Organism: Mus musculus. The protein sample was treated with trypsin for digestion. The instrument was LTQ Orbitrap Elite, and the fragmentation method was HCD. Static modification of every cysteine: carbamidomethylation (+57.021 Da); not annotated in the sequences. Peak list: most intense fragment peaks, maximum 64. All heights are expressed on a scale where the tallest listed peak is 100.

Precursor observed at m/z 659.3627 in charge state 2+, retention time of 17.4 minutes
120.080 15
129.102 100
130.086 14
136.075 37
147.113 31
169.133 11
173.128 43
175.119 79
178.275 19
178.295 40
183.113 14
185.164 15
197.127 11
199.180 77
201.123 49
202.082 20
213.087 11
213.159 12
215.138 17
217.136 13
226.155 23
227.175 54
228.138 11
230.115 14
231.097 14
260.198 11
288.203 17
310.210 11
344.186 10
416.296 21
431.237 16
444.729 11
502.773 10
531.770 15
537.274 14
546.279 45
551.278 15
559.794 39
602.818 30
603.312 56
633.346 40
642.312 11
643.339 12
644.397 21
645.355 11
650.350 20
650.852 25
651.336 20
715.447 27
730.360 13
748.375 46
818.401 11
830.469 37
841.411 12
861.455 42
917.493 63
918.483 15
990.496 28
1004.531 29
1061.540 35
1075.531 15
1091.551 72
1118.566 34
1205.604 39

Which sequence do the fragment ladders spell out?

The precursor's neutral mass is 1316.711 Da, given m/z 659.3627 and charge 2+.

y series, read from the C-terminus, beginning at water plus a proton (19.018):
y1 175.119: +156.101 = R
y? 633.346: +458.227 = a gap that this step does not resolve
y? 748.375: +115.029 = D
y? 861.455: +113.080 = L/I
y? 990.496: +129.041 = E
y? 1091.551: +101.055 = T
Subtracting the last y ion from MH+: 226.17 = perhaps L/I + L/I

The steps fix <gap 226.17>TELD<gap 458.227>R, where a mass stands for residues that they leave open. I and L are not distinguished.

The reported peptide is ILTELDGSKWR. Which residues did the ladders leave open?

226.17 = IL (calculated 226.168)
458.227 = GSKW (calculated 458.228)
Peptide mass: 1316.709 Da (calculated).

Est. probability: 99%
Annotation: y1 at 175.119; a2 at 199.180; b2 at 227.175; b3-18 at 310.210; y7^2 at 431.237; y9-18^2 at 537.274; y9^2 at 546.279; y10^2 at 602.818; y5 at 633.346; precursor-18^2 at 650.350; precursor-17^2 at 650.852; y6-18 at 730.360; y6 at 748.375; y7 at 861.455; y8 at 990.496; y9 at 1091.551